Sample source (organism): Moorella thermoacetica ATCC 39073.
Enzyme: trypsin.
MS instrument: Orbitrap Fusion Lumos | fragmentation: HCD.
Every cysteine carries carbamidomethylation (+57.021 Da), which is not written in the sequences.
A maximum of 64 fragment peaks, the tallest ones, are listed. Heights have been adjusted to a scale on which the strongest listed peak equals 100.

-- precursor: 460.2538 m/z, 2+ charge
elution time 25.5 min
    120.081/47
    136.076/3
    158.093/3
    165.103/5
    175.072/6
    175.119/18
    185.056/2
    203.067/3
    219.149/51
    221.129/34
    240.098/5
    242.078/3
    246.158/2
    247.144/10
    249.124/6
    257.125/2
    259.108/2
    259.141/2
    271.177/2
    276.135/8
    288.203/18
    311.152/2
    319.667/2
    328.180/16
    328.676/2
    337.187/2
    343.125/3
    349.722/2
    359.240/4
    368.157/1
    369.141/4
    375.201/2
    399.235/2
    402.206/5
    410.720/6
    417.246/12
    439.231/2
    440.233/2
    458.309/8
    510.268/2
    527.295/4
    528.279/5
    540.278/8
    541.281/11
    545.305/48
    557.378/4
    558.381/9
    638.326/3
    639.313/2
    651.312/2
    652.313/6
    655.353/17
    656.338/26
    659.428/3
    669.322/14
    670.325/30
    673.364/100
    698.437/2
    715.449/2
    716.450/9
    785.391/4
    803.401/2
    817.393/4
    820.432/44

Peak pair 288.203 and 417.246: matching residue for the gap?
That is a gap of 129.043, so it matches glutamate (E) (residue mass 129.043).

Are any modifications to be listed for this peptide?
No.

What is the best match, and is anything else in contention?
VFQQELR, almost certain

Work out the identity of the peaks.
mz,ion
120.081,F immonium
158.093,y1-NH3
175.119,y1
219.149,a2
247.144,b2
257.125,int QQ
271.177,y2-NH3
276.135,int FQ
288.203,y2
328.180,y5-H2O++
328.676,y5-NH3++
337.187,y5++
375.201,b3
399.235,y3-H2O
402.206,y6-NH3++
410.720,y6++
417.246,y3
527.295,y4-H2O
528.279,y4-NH3
545.305,y4
655.353,y5-H2O
656.338,y5-NH3
673.364,y5
803.401,y6-NH3
820.432,y6
Probably mixed in: DSGTVVLAR/2 at m/z 459.26, with b2 203.067, y2 246.158, y3 359.240, y4 458.309, y5 557.378, y7 715.449